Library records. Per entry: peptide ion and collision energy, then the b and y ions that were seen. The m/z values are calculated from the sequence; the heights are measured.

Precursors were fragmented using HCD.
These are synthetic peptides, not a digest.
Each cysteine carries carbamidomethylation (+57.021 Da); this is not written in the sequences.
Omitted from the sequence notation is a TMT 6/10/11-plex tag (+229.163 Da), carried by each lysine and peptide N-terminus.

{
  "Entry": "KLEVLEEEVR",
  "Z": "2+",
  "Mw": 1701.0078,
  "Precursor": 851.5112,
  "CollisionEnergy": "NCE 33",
  "masses": [175.119, 274.187, 403.230, 521.357, 532.273, 585.879, 587.428, 650.400, 714.921, 764.455, 829.555, 873.468, 928.623, 1002.510, 1041.707, 1115.594, 1170.750, 1299.792, 1428.835, 1527.903],
  "heights": [54, 100, 19, 14, 32, 25, 28, 30, 67, 7, 33, 21, 17, 5, 13, 27, 25, 23, 39, 17],
  "ion": ["y1", "y2", "y3", "b5^2+", "y4", "b6^2+", "b1", "b7^2+", "b8^2+", "b9^2+", "b3", "y7", "b4", "y8", "b5", "y9", "b6", "b7", "b8", "b9"]
}

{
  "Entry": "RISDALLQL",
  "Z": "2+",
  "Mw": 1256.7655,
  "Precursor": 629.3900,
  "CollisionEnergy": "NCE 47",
  "masses": [132.102, 260.160, 351.211, 386.729, 443.271, 499.813, 586.387, 701.414, 772.451, 885.536],
  "heights": [9, 2, 100, 23, 10, 1, 2, 42, 17, 7],
  "ion": ["y1", "y2", "b4^2+", "b5^2+", "b6^2+", "b7^2+", "b3", "b4", "b5", "b6"]
}

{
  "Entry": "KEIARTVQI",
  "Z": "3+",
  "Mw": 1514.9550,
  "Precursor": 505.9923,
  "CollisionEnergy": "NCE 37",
  "masses": [132.102, 260.160, 294.218, 358.739, 415.281, 450.800, 616.378, 628.908, 687.415, 692.937, 800.499, 929.541],
  "heights": [40, 20, 40, 100, 80, 60, 20, 40, 40, 20, 40, 40],
  "ion": ["y1", "y2", "b1^2+", "b2^2+", "b3^2+", "b4^2+", "y5", "b7^2+", "y6", "b8^2+", "y7", "y8"]
}

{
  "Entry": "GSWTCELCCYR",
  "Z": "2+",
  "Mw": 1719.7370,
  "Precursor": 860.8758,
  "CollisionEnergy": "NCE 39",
  "masses": [175.119, 287.192, 338.182, 374.224, 498.213, 560.303, 658.244, 661.351, 771.328, 821.381, 900.370, 950.424, 1060.401, 1063.508, 1161.449, 1223.539, 1347.528, 1434.560],
  "heights": [100, 58, 34, 79, 29, 53, 23, 60, 51, 44, 15, 87, 15, 26, 18, 7, 9, 6],
  "ion": ["y1", "b1", "y2", "b2", "y3", "b3", "y4", "b4", "y5", "b5", "y6", "b6", "y7", "b7", "y8", "b8", "y9", "y10"]
}

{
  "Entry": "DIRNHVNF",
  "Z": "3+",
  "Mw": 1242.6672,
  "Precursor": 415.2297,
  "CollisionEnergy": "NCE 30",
  "masses": [166.086, 280.129, 307.695, 345.197, 364.716, 433.246, 450.246, 482.780, 539.801, 728.425, 865.484],
  "heights": [16, 10, 2, 68, 9, 100, 10, 33, 43, 1, 2],
  "ion": ["y1", "y2", "b3^2+", "b1", "b4^2+", "b5^2+", "y7^2+", "b6^2+", "b7^2+", "b4", "b5"]
}

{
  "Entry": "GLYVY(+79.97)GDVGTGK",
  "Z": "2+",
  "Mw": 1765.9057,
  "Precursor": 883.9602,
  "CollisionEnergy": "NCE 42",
  "masses": [287.192, 376.276, 400.276, 433.297, 534.345, 563.339, 591.366, 662.407, 690.435, 805.462, 862.483, 905.437, 962.459, 1077.486, 1105.513, 1176.554, 1204.581, 1233.575, 1367.645],
  "heights": [85, 28, 100, 35, 18, 89, 38, 37, 34, 4, 13, 7, 3, 17, 3, 3, 2, 2, 1],
  "ion": ["b1", "y1", "b2", "y2", "y3", "b3", "y4", "b4", "y5", "y6", "y7", "b5", "b6", "b7", "y8", "b8", "y9", "b9", "y10"]
}

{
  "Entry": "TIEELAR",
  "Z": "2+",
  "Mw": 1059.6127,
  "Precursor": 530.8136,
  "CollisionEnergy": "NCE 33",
  "masses": [175.119, 246.156, 331.218, 359.240, 444.302, 488.283, 573.345, 617.325, 702.387, 730.409, 815.471, 886.508],
  "heights": [76, 5, 18, 38, 14, 27, 39, 12, 100, 23, 66, 47],
  "ion": ["y1", "y2", "b1", "y3", "b2", "y4", "b3", "y5", "b4", "y6", "b5", "b6"]
}

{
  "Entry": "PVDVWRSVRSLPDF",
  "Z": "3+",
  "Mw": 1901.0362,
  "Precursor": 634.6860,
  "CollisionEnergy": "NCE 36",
  "masses": [166.086, 281.113, 378.166, 426.291, 491.787, 541.318, 640.387, 681.370, 920.484],
  "heights": [11, 6, 26, 6, 6, 100, 14, 77, 9],
  "ion": ["y1", "y2", "y3", "b2", "b6^2+", "b3", "b4", "y11^2+", "y8"]
}

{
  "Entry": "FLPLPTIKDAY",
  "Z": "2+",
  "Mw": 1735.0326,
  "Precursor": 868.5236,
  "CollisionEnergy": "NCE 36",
  "masses": [377.239, 490.323, 518.797, 587.375, 680.408, 684.955, 700.460, 725.403, 742.468, 777.987, 838.487, 898.560, 939.535, 1011.644, 1036.588, 1149.672, 1246.724, 1359.808],
  "heights": [100, 85, 4, 8, 3, 6, 21, 14, 18, 5, 5, 3, 2, 2, 34, 4, 23, 3],
  "ion": ["b1", "b2", "y7^2+", "b3", "y10^2+", "b8^2+", "b4", "y4", "b9^2+", "b10^2+", "y5", "b6", "y6", "b7", "y7", "y8", "y9", "y10"]
}

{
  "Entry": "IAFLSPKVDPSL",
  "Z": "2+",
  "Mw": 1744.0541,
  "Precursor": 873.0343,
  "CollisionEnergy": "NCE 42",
  "masses": [219.134, 316.187, 343.254, 414.291, 431.214, 561.360, 608.397, 657.931, 674.444, 715.445, 761.476, 887.540, 984.593, 1071.625, 1184.709],
  "heights": [5, 9, 100, 90, 2, 61, 16, 3, 31, 34, 26, 1, 8, 4, 2],
  "ion": ["y2", "y3", "b1", "b2", "y4", "b3", "b7^2+", "b8^2+", "b4", "b9^2+", "b5", "y6", "y7", "y8", "y9"]
}

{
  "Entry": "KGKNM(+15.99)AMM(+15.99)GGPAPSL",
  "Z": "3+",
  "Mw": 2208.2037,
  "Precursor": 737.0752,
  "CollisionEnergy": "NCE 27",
  "masses": [132.102, 219.134, 316.187, 387.224, 484.277, 501.357, 541.298, 558.379, 587.428, 667.415, 732.935, 806.453, 834.964, 863.474, 912.001, 947.519, 1039.562],
  "heights": [1, 8, 100, 2, 4, 1, 1, 1, 1, 2, 5, 5, 4, 17, 2, 71, 1],
  "ion": ["y1", "y2", "y3", "y4", "y5", "b3^2+", "y6", "b4^2+", "b1", "b6^2+", "b7^2+", "b8^2+", "b9^2+", "b10^2+", "b11^2+", "b12^2+", "b14^2+"]
}

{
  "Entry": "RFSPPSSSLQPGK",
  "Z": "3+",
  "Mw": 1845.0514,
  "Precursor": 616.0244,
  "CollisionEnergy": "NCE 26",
  "masses": [265.679, 329.708, 376.276, 433.297, 494.774, 530.350, 538.290, 594.832, 613.851, 620.372, 658.409, 658.862, 707.388, 771.493, 1075.573, 1188.657, 1316.716],
  "heights": [21, 2, 3, 7, 2, 76, 10, 22, 2, 2, 8, 100, 1, 1, 3, 6, 7],
  "ion": ["y3^2+", "y4^2+", "y1", "y2", "b7^2+", "y3", "b8^2+", "b9^2+", "y10^2+", "b3", "y4", "b10^2+", "b11^2+", "y5", "b8", "b9", "b10"]
}

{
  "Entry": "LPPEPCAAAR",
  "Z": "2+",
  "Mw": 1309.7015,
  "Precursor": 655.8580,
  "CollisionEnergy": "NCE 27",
  "masses": [175.119, 323.160, 343.254, 436.208, 440.307, 484.735, 645.314, 666.402, 774.356, 871.409, 923.486, 968.462, 1136.597],
  "heights": [20, 1, 100, 3, 3, 54, 19, 14, 1, 6, 1, 69, 2],
  "ion": ["y1", "y6^2+", "b1", "y8^2+", "b2", "y9^2+", "y6", "b4", "y7", "y8", "b6", "y9", "b9"]
}